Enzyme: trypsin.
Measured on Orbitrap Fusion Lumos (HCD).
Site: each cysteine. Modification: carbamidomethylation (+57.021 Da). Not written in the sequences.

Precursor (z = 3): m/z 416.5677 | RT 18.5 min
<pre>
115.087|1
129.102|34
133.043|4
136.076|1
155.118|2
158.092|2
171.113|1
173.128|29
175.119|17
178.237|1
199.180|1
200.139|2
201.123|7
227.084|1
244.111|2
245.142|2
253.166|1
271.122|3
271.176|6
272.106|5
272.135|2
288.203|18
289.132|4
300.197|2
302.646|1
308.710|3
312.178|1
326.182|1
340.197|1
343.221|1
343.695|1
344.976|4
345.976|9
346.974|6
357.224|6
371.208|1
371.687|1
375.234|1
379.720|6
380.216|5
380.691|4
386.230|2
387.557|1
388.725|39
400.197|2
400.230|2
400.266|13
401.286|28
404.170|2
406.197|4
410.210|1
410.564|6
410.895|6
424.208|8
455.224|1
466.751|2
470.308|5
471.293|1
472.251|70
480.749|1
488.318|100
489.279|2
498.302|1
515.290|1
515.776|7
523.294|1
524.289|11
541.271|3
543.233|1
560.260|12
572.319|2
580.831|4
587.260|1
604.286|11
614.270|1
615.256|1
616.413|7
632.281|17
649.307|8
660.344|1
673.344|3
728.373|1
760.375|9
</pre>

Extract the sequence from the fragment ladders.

The precursor ion at m/z 416.5677 carries charge 3+, so its neutral mass is 1246.681 Da.

y series, C-terminal residue first, counted from water plus a proton (19.018):
y1 175.119: +156.101 = R
y2 288.203: +113.084 = L/I
y3 401.286: +113.083 = L/I
y4 488.318: +87.032 = S
y5 616.413: +128.095 = K
Delta mass, final y ion to intact peptide (MH+): 631.28 = unidentified residues

Starting from a proton (1.007), the b series reads from the N-terminus:
b2 201.123: +200.116 = a gap that could be L/I + S, or T + V
b3 357.224: +156.101 = R
b4 472.251: +115.027 = D
b5 632.281: +160.030 = C(+57.02)
b6 760.375: +128.094 = K

What the steps support is {200.116}RDCKSLLR; they leave the rest open. L stands for leucine or isoleucine, which have the same mass.

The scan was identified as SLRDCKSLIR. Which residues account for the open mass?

The gap of 200.116 is SL, calculated 200.116.
Peptide mass: 1246.682 Da (calculated).

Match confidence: 0.99
Annotation: C(cam) immonium 133.043; y1-17 158.092; a2 173.128; y1 175.119; b2 201.123; y2-17 271.176; int RD 272.135; y2 288.203; int CK 289.132; y5-17(2+) 300.197; y5(2+) 308.710; b3-17 340.197; b3 357.224; b6-18(2+) 371.687; y6-18(2+) 379.720; y6-17(2+) 380.216; b6(2+) 380.691; y9(3+) 387.557; y6(2+) 388.725; y3 401.286; parent-18(3+) 410.564; parent-17(3+) 410.895; b7(2+) 424.208; b4-17 455.224; y4-18 470.308; y4-17 471.293; b4 472.251; b8(2+) 480.749; y4 488.318; y8-17(2+) 515.776; y8(2+) 524.289; int RDCK 560.260; y9-17(2+) 572.319; y9(2+) 580.831; a5 604.286; b5-18 614.270; b5-17 615.256; y5 616.413; b5 632.281; b6 760.375